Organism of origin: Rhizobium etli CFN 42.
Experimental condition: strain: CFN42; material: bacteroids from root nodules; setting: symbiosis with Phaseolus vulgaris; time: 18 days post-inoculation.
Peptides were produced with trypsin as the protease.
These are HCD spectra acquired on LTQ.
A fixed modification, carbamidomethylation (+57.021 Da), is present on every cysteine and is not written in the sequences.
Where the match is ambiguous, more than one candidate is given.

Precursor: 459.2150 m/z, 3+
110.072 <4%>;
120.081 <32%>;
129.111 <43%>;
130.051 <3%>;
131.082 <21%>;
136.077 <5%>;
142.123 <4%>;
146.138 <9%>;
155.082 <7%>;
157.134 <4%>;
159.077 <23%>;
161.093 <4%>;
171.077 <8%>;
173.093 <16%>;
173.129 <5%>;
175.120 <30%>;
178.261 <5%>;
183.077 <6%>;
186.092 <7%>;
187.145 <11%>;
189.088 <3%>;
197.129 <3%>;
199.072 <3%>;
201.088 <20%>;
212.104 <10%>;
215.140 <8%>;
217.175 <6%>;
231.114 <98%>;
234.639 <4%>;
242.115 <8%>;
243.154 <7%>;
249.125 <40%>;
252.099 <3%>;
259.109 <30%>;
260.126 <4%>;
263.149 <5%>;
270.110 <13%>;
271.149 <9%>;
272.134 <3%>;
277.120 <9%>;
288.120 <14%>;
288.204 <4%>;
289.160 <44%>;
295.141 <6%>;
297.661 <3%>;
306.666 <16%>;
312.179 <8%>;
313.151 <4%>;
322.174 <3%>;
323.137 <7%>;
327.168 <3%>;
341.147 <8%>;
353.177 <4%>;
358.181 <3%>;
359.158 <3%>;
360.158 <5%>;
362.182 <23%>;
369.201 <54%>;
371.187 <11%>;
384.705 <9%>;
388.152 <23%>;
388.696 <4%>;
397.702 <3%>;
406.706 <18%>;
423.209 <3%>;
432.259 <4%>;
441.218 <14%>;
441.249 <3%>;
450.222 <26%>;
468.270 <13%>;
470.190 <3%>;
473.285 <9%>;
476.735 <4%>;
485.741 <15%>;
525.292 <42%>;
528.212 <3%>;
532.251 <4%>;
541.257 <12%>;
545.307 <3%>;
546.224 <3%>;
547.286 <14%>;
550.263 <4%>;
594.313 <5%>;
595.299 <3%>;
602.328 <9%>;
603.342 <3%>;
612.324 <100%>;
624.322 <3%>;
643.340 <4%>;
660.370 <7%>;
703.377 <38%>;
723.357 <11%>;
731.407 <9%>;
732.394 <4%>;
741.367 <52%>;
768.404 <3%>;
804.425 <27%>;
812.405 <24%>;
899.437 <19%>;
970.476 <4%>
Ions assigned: 175.120 = y1 +R | 312.179 = y2 +H | 369.201 = y3 +G | 468.270 = y4 +V | 234.639 = y4 2+ | 525.292 = y5 +G | 263.149 = y5 2+ | 612.324 = y6 +S | 306.666 = y6 2+ | 741.367 = y7 +E | 371.187 = y7 2+ | 812.405 = y8 +A | 406.706 = y8 2+ | 899.437 = y9 +S | 450.222 = y9 2+ | 970.476 = y10 +A | 485.741 = y10 2+ | 550.263 = y11 2+ +E | 277.120 = b2 +EF | 594.313 = y6-H2O | 595.299 = y6-NH3 | 297.661 = y6-H2O 2+ | 723.357 = y7-H2O | 362.182 = y7-H2O 2+ | 397.702 = y8-H2O 2+ | 441.218 = y9-H2O 2+ | 476.735 = y10-H2O 2+ | 541.257 = y11-H2O 2+ | 259.109 = b2-H2O | 388.152 = b3-H2O | 546.224 = b5-H2O | 249.125 = a2 | 131.082 = internal-AS-CO | 159.077 = internal-AS | 173.093 = internal-EA-CO | 183.077 = internal-EA-H2O | 201.088 = internal-EA | 270.110 = internal-EAS-H2O | 288.120 = internal-EAS | 359.158 = internal-EASA | 110.072 = H immonium | 120.081 = F immonium
ID: EFEASAESGVGHR, probability 0.99
PTMs: none
Theoretical neutral mass: 1374.6164 Da
Intensity explained: 59%
Backbone bonds with an ion: 11 of 12
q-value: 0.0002
Protein: Probable transcriptional regulator protein, GntR family (RHE_PD00082, Q8KL11)
Position in protein: 179-191
Looks chimeric with: ITTENALR/2 at m/z 459.26, with 215.140 = b2 | 288.204 = y2 | 473.285 = y4 | 602.328 = y5 | 703.377 = y6 | 804.425 = y7